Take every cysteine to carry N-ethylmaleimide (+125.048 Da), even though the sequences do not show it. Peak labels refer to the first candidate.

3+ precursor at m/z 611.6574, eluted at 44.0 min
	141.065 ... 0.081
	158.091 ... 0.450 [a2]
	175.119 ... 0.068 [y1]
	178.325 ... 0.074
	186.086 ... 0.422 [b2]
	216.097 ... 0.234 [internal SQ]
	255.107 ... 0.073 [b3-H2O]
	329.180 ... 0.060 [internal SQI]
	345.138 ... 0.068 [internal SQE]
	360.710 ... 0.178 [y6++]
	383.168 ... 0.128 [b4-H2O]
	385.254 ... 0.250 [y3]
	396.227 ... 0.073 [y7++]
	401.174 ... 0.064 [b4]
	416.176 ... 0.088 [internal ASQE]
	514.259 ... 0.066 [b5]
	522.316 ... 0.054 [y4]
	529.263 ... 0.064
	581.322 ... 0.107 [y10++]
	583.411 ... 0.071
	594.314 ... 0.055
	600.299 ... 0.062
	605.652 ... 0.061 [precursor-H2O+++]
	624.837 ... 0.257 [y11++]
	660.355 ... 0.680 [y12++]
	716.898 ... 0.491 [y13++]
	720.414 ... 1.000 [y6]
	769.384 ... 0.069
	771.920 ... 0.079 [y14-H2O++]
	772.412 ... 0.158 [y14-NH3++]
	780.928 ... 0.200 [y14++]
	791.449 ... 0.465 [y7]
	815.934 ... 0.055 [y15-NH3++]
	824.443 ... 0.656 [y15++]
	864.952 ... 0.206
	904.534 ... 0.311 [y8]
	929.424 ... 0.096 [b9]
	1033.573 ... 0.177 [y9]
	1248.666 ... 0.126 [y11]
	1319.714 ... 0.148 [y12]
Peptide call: NASQIASQELAPTHPIR (prob. 99%)
Modifications: none
Chemical formula: C78H129N25O26
Calculated mass: 1831.9541 Da
Precursor error: -2.0 ppm
Intensity explained: 92%
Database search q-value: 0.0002
Observed mass: 1831.950 Da
Order not shown by the fragments: N1-A2, P12-T13, P15-I16

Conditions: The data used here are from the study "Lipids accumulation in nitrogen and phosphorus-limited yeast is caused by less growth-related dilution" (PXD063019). The study covers Yarrowia lipolytica and Rhodotorula toruloides. Sample conditions: strain: IFO0880; material: cells; method: label-free data-dependent acquisition, Orbitrap Fusion Lumos. The protease here was trypsin. Fragmentation used: HCD.